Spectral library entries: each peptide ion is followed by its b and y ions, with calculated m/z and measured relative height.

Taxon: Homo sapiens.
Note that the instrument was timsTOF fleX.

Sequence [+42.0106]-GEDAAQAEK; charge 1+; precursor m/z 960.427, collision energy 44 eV
(344.109, 45) [b3]
(415.146, 100) [b4]
(475.251, 52) [y4]
(486.183, 49) [b5]
(546.288, 44) [y5]
(614.242, 25) [b6]
(617.325, 38) [y6]
(685.279, 21) [b7]

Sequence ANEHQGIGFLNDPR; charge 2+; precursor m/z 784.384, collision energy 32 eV
(272.172, 100) [y2]
(452.189, 50) [b4]
(580.247, 82) [b5]
(614.326, 38) [y5]
(750.353, 43) [b7]
(818.416, 26) [y7]
(954.443, 18) [b9]
(988.521, 20) [y9]
(1067.527, 62) [b10]
(1116.580, 23) [y10]
(1253.639, 43) [y11]
(1296.597, 44) [b12]

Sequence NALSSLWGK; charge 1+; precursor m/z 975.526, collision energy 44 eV
(390.214, 100) [y3]
(586.320, 42) [b6]
(677.362, 44) [y6]
(772.399, 54) [b7]
(790.446, 62) [y7]

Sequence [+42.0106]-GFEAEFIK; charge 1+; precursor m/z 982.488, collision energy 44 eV
(407.265, 91) [y3]
(447.187, 88) [b4]
(536.308, 35) [y4]
(576.230, 92) [b5]
(607.345, 100) [y5]
(723.298, 91) [b6]
(836.383, 17) [b7]

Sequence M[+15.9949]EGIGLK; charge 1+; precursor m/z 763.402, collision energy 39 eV
(317.218, 100) [y3]
(430.302, 66) [y4]
(447.191, 93) [b4]
(487.324, 63) [y5]
(504.212, 76) [b5]
(616.366, 77) [y6]
(617.296, 82) [b6]

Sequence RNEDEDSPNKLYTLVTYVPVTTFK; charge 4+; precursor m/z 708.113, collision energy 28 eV
(396.237, 57) [y7^2]
(528.292, 28) [y9^2]
(692.398, 100) [y6]
(731.334, 30) [b12^2]
(781.858, 43) [b13^2]
(791.466, 48) [y7]
(838.400, 28) [b14^2]
(846.322, 33) [b7]
(887.934, 39) [b15^2]
(938.458, 44) [b16^2]
(954.529, 45) [y8]
(1055.577, 25) [y9]
(1154.646, 21) [y10]

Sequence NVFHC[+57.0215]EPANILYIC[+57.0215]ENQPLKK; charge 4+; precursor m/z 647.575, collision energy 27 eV
(394.163, 82) [b6^2]
(442.690, 68) [b7^2]
(478.208, 56) [b8^2]
(485.345, 75) [y4]
(498.246, 38) [b4]
(508.763, 48) [y8^2]
(535.230, 79) [b9^2]
(565.305, 92) [y9^2]
(591.772, 71) [b10^2]
(646.837, 100) [y10^2]
(648.314, 97) [b11^2]
(658.277, 21) [b5]
(703.379, 77) [y11^2]
(727.446, 46) [y6]
(729.845, 46) [b12^2]
(759.921, 44) [y12^2]
(786.387, 58) [b13^2]
(787.319, 85) [b6]
(816.943, 58) [y13^2]
(856.489, 15) [y7]
(955.409, 21) [b8]
(1016.519, 36) [y8]
(1045.524, 13) [y17^2]
(1069.452, 40) [b9]
(1129.603, 38) [y9]
(1182.536, 6) [b10]
(1292.667, 36) [y10]

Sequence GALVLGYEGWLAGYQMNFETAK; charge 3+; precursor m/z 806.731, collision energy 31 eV
(242.150, 58) [b3]
(319.198, 79) [y3]
(341.218, 52) [b4]
(448.240, 21) [y4]
(454.302, 88) [b5]
(484.729, 64) [y8^2]
(566.261, 79) [y9^2]
(594.771, 75) [y10^2]
(595.309, 44) [y5]
(630.290, 94) [y11^2]
(674.387, 83) [b7]
(686.832, 72) [y12^2]
(709.352, 57) [y6]
(803.430, 28) [b8]
(840.392, 38) [y7]
(954.435, 77) [y16^2]
(968.451, 49) [y8]
(982.946, 100) [y17^2]
(1039.488, 74) [y18^2]
(1046.531, 51) [b10]
(1089.022, 97) [y19^2]
(1131.514, 32) [y9]
(1159.615, 8) [b11]
(1188.535, 42) [y10]
(1230.652, 13) [b12]
(1259.573, 32) [y11]
(1287.673, 35) [b13]
(1372.657, 31) [y12]

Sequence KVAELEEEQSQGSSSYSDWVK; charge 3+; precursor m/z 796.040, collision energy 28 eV
(428.250, 17) [b4]
(634.320, 45) [y5]
(636.309, 58) [b11^2]
(664.820, 44) [b12^2]
(665.799, 60) [y12^2]
(670.377, 13) [b6]
(708.336, 45) [b13^2]
(751.852, 25) [b14^2]
(795.368, 51) [b15^2]
(797.383, 38) [y6]
(799.420, 32) [b7]
(876.900, 100) [b16^2]
(884.415, 48) [y7]
(971.447, 12) [y8]
(1056.521, 30) [b9]
(1058.479, 37) [y9]
(1115.500, 41) [y10]
(1120.503, 40) [b20^2]

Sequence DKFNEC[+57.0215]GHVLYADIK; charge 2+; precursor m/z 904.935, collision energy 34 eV
(609.324, 100) [y5]
(722.408, 88) [y6]
(988.394, 83) [b8]
(1363.610, 44) [b11]
(1549.674, 40) [b13]

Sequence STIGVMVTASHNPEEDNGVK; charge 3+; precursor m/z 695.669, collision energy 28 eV
(359.193, 50) [b4]
(417.246, 43) [y4]
(458.261, 52) [b5]
(532.273, 20) [y5]
(569.760, 45) [y10^2]
(589.301, 48) [b6]
(599.798, 52) [b12^2]
(661.315, 38) [y6]
(699.318, 62) [y13^2]
(748.852, 50) [y14^2]
(789.417, 49) [b8]
(790.358, 43) [y7]
(814.373, 53) [y15^2]
(863.907, 8) [y16^2]
(887.411, 31) [y8]
(892.418, 100) [y17^2]
(948.960, 54) [y18^2]
(999.483, 61) [y19^2]
(1001.453, 29) [y9]
(1397.629, 22) [y13]